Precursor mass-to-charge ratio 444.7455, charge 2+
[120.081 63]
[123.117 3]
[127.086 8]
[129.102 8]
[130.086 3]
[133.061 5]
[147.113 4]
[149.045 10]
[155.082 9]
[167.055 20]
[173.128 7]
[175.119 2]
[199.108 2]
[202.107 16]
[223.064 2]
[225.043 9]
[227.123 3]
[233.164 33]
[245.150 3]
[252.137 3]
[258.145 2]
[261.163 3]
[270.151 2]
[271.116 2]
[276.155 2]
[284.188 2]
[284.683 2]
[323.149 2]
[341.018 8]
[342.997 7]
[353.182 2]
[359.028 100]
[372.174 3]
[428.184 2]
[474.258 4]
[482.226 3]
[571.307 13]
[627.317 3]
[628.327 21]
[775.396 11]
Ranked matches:
  IFGPPTEK, probability 0.99
Modifications: none; Precursor error: +1.3 ppm; From protein: CRISPR system Cmr endoribonuclease Cmr4 (cmr4, Q8U1S9); Protein's organism: Pyrococcus furiosus; Measured neutral mass: 887.476 Da; Residues the ladder does not order: P5-T6
Peak identities: 120.081 imm. F, 129.102 y1-H2O, 130.086 y1-NH3, 147.113 y1, 233.164 a2, 258.145 y2-H2O, 261.163 b2, 276.155 y2, 353.182 GPPT internal, 474.258 y4, 571.307 y5, 628.327 y6, 775.396 y7

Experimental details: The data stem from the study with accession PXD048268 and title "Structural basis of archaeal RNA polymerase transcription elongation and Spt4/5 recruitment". Sample organism: Pyrococcus furiosus. Proteolytic enzyme: trypsin. Spectra were acquired on Q Exactive HF.